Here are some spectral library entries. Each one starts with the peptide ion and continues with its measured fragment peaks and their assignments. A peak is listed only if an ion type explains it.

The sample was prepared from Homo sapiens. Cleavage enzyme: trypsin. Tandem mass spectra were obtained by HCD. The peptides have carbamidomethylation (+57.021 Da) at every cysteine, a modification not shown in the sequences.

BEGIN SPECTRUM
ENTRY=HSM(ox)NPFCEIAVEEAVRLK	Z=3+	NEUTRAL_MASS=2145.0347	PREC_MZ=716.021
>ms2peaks
102.0551,22.7 (immonium E)
110.0714,54.8 (immonium H)
120.0811,94.8 (immonium F)
129.1024,100.0 (y1-18)
130.0862,55.0 (y1-17)
133.0430,21.8 (immonium C(cam))
143.1178,53.2 (internal AV-28)
147.1129,88.4 (y1)
171.1127,24.4 (internal AV)
201.1229,47.2 (internal VE-28)
229.1186,18.0 (internal VE)
260.1975,17.4 (y2)
486.1736,20.1 (b4)
510.1912,19.1 (b8^2+)
566.7294,20.3 (b9^2+)
586.3942,23.7 (y5)
730.3007,22.4 (b6)
844.4833,87.1 (y7)
943.5544,65.1 (y8)
1014.5984,93.9 (y9)
1019.3667,48.7 (b8)
END SPECTRUM
Chance of being right: 99%

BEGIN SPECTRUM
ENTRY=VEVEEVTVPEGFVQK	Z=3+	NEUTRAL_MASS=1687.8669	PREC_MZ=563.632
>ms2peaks
102.0555,11.0 (immonium E)
120.0814,23.5 (immonium F)
129.1028,43.8 (y1-18)
130.0868,14.7 (y1-17)
147.1132,23.2 (y1)
199.1084,23.0 (internal PE-28)
201.1241,32.9 (a2)
227.1034,23.8 (internal PE)
229.1189,51.8 (b2)
258.1451,14.6 (y2-17)
259.0929,13.7 (internal EE)
275.1719,10.6 (y2)
284.1247,15.1 (internal PEG)
328.1872,14.8 (b3)
340.1512,10.6 (internal EVE-18)
358.1622,29.3 (internal EVE)
402.7173,100.0 (y7^2+)
431.1935,18.0 (internal PEGF)
457.2303,14.9 (b4)
530.2612,15.0 (internal PEGFV)
578.3315,35.9 (y5)
586.2734,23.0 (b5)
707.3761,23.6 (y6)
768.3824,17.9 (b7-18)
804.4273,97.2 (y7)
END SPECTRUM
Chance of being right: 99%

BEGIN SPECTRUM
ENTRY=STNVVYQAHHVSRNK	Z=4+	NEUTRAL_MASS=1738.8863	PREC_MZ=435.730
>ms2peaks
110.0722,24.5 (immonium H)
129.1027,29.9 (y1-18)
130.0868,10.7 (y1-17)
136.0761,71.2 (immonium Y)
147.1134,21.4 (y1)
161.0926,44.2 (a2)
171.0769,22.9 (b2-18)
186.1243,72.3 (internal NV-28)
189.0879,29.7 (b2)
209.1035,9.8 (internal AH)
214.1198,22.0 (internal NV)
370.7133,26.2 (y6^2+)
402.2027,10.5 (b4)
413.8839,9.0 (y10^3+)
474.7601,9.3 (y8^2+)
504.2892,10.4 (y4)
529.7847,22.0 (y9-18^2+)
530.2796,47.6 (y9-17^2+)
538.7891,33.4 (y9^2+)
603.3580,27.1 (y5)
611.8045,9.5 (y10-17^2+)
620.3229,87.8 (y10^2+)
620.8228,100.0 (y10^2+ M+1)
661.3487,9.6 (y11-17^2+)
669.8602,72.7 (y11^2+)
740.4174,23.9 (y6)
877.4872,9.5 (y7)
END SPECTRUM
Chance of being right: 99%